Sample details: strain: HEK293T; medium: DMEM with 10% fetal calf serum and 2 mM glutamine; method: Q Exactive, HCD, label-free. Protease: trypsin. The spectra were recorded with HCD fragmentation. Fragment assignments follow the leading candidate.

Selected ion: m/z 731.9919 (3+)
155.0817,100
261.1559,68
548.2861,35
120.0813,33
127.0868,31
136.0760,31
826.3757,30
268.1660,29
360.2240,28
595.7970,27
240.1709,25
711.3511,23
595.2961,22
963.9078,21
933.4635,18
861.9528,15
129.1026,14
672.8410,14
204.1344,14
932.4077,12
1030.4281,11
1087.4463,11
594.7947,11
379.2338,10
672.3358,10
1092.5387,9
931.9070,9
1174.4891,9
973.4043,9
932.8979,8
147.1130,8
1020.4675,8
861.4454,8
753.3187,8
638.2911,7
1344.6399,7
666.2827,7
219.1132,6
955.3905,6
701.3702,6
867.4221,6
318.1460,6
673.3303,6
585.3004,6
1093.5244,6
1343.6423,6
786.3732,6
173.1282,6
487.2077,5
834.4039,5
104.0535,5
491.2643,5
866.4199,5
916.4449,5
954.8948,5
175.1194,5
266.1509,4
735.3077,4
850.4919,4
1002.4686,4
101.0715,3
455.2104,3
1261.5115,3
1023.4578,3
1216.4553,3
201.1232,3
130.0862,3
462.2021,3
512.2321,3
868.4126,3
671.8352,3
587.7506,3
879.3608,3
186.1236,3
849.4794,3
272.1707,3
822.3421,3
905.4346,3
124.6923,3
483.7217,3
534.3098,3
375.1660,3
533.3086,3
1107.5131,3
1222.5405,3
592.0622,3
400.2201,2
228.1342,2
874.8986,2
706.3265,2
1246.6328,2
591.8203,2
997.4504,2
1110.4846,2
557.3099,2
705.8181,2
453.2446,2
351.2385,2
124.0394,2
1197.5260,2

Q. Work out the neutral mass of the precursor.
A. By the relation M = (m/z − 1.00728) × 3, M is 2192.954 Da.

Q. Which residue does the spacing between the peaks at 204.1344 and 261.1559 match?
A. Difference 57.0215, in line with glycine (G) (residue mass 57.0215).

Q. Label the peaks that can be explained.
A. 147.1130: y1 +K, 204.1344: y2 +G, 261.1559: y3 +G, 360.2240: y4 +V, 491.2643: y5 +M, 548.2861: y6 +G, 711.3511: y7 +Y, 826.3757: y8 +D, 973.4043: y9 +M[+15.9949], 487.2077: y9++, 1030.4281: y10 +G, 1087.4463: y11 +G, 1174.4891: y12 +S, 587.7506: y12++, 1261.5115: y13 +S, 963.9078: y20++, 155.0817: b2 +GP, 268.1660: b3 +I, 585.3004: b6 +PGY, 786.3732: b9 +GSG, 1020.4675: b11 +FS, 1107.5131: b12 +S, 129.1026: y1-H2O, 130.0862: y1-NH3, 186.1236: y2-H2O, 955.3905: y9-H2O, 455.2104: y9-CH4SO++, 1023.4578: y11-CH4SO, 1110.4846: y12-CH4SO, 1197.5260: y13-CH4SO, 931.9070: y20-CH4SO++, 954.8948: y20-H2O++, 1002.4686: b11-H2O, 127.0868: a2, 240.1709: a3, 557.3099: a6, 318.1460: internal PGY, 375.1660: internal PGYG, 104.0535: M immonium, 120.0813: F immonium, 136.0760: Y immonium, 932.4077: y20-CH4SO++ 13C

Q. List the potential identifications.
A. GPIPGYGSGFSSGGM[+15.9949]DYGMVGGK
Match confidence: very strong, 99%

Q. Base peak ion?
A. The ion b2 accounts for m/z 155.0817: the first 2 residues (GP), charge 1+.

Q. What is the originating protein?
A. Trinucleotide repeat-containing gene 6B protein (TNRC6B, Q9UPQ9), residues 1366 to 1388.